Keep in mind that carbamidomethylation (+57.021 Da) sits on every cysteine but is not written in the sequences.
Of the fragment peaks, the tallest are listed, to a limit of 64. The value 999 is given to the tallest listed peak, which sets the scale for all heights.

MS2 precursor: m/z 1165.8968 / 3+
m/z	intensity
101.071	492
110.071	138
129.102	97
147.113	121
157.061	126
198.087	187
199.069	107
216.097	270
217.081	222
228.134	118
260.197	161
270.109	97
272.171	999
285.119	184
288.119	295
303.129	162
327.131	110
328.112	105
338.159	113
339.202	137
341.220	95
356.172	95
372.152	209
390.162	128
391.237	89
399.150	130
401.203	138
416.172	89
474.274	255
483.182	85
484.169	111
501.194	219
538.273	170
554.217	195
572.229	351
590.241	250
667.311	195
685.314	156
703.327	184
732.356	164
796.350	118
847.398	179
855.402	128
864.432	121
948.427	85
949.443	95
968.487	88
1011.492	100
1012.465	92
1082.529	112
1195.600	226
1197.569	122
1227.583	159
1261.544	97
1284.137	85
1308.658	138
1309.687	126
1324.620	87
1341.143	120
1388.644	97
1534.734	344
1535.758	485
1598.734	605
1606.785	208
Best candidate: SSQSEALLNITNNGIHFAPLQTFTDEEM(ox)MIK (0.85); alternatively another sequence or form (0.15)
Modified residues: oxidation on M28
Formula: C151H239N39O52S2
Error: -0.3 ppm
Bond coverage: 10 of 30
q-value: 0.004
Measured neutral mass: 3494.669 Da
Fragment assignments:
101.071	492	Q immonium
110.071	138	H immonium
129.102	97	y_1-H2O
147.113	121	y_1
157.061	126	b_2-H2O
198.087	187	n/a
199.069	107	n/a
216.097	270	n/a
217.081	222	n/a
228.134	118	n/a
260.197	161	y_2
270.109	97	int SEA-H2O
272.171	999	n/a
285.119	184	b_3-H2O
288.119	295	int SEA
303.129	162	b_3
327.131	110	n/a
328.112	105	n/a
338.159	113	n/a
339.202	137	int PLQ
341.220	95	int LLN
356.172	95	int HFA
372.152	209	b_4-H2O
390.162	128	b_4
391.237	89	y_3
399.150	130	n/a
401.203	138	int SEAL
416.172	89	n/a
474.274	255	y_4-CH4SO
483.182	85	n/a
484.169	111	n/a
501.194	219	b_5-H2O
538.273	170	y_4
554.217	195	n/a
572.229	351	b_6-H2O
590.241	250	b_6
667.311	195	y_5
685.314	156	b_7-H2O
703.327	184	b_7
732.356	164	y_6-CH4SO
796.350	118	n/a
847.398	179	n/a
855.402	128	n/a
864.432	121	n/a
948.427	85	y_8-CH4SO
949.443	95	n/a
968.487	88	n/a
1011.492	100	n/a
1012.465	92	n/a
1082.529	112	n/a
1195.600	226	n/a
1197.569	122	n/a
1227.583	159	n/a
1261.544	97	n/a
1284.137	85	b_24-H2O++
1308.658	138	n/a
1309.687	126	n/a
1324.620	87	n/a
1341.143	120	n/a
1388.644	97	n/a
1534.734	344	n/a
1535.758	485	n/a
1598.734	605	y_13
1606.785	208	n/a

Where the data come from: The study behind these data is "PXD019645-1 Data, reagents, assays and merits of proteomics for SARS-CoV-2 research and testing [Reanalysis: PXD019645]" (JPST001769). Cell line proteomes, likely fractionated for deep coverage and in part stable isotope labelled; LC-MS/MS on Orbitrap Fusion Lumos; reprocessed with MaxQuant. The proteins had been digested by trypsin. The instrument in this experiment was Orbitrap Fusion Lumos.